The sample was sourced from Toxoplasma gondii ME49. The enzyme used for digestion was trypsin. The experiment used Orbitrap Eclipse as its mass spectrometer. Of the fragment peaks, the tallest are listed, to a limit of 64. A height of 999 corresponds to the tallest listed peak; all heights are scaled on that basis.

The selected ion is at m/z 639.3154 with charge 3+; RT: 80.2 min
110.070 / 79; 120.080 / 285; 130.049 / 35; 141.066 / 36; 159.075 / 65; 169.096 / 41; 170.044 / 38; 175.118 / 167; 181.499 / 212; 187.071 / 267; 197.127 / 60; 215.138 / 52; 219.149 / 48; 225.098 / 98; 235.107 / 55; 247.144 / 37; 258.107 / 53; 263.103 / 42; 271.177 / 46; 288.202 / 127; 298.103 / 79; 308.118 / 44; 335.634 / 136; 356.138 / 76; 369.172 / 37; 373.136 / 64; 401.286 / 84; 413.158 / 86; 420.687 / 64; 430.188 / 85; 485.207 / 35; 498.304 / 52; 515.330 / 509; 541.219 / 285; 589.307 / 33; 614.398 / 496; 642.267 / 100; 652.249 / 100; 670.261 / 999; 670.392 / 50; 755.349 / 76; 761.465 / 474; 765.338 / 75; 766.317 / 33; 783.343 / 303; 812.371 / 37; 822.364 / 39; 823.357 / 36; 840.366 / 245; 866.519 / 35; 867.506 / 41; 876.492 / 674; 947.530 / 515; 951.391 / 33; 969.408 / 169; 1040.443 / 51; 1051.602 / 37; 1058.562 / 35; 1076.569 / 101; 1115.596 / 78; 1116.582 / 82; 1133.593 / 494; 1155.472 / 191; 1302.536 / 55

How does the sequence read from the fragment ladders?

For the precursor at m/z 639.3154 in charge state 3+, the neutral mass is 1914.924 Da.

The y series is read from the C-terminus and starts from water plus a proton (19.018):
y1 175.118: +156.100 = R
y2 288.202: +113.084 = L/I
y3 401.286: +113.084 = L/I
y4 515.330: +114.044 = N
y5 614.398: +99.068 = V
y6 761.465: +147.067 = F
y7 876.492: +115.027 = D
y8 947.530: +71.038 = A
y9 1076.569: +129.039 = E
y10 1133.593: +57.024 = G
From the last y ion to the intact peptide (MH+): 782.34 = a gap of unknown composition

Reading the b ions from the N-terminus, with a proton (1.007) as the start:
b2 225.098: +224.091 = a gap consistent with H + S
b3 356.138: +131.040 = M
b4 413.158: +57.020 = G
b5 541.219: +128.061 = Q
b6 670.261: +129.042 = E
b7 783.343: +113.082 = L/I
b8 840.366: +57.023 = G
b9 969.408: +129.042 = E
b10 1040.443: +71.035 = A
b11 1155.472: +115.029 = D
b12 1302.536: +147.064 = F

These steps get as far as (224.091 Da)MGQELGEADFVNLLR, leaving the gaps open. Each L may be isoleucine.

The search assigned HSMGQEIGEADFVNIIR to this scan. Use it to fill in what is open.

The gap of 224.091 is HS, calculated 224.091.
Peptide mass: 1914.926 Da (calculated).

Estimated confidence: 0.99
Assigned peaks: 670.261 b6, 876.492 y7, 947.530 y8, 515.330 y4, 614.398 y5, 1133.593 y10, 761.465 y6, 783.343 b7, 120.080 immonium F, 541.219 b5, 187.071 internal GE, 840.366 b8, 1155.472 b11, 969.408 b9, 175.118 y1, 335.634 b6^2, 288.202 y2, 1076.569 y9, 642.267 a6, 652.249 b6-H2O, 225.098 b2, 413.158 b4, 401.286 y3, 110.070 immonium H, 356.138 b3, 755.349 a7, 765.338 b7-H2O, 159.075 internal GE-CO, 420.687 b8^2, 373.136 internal GEAD, 235.107 internal DF-CO, 1302.536 b12, 258.107 internal QE, 498.304 y4-NH3, 1040.443 b10, 219.149 internal FV-CO, 271.177 y2-NH3, 263.103 internal DF, 247.144 internal FV, 812.371 a8, 1058.562 y9-H2O, 485.207 b9^2, 951.391 b9-H2O, 766.317 b7-NH3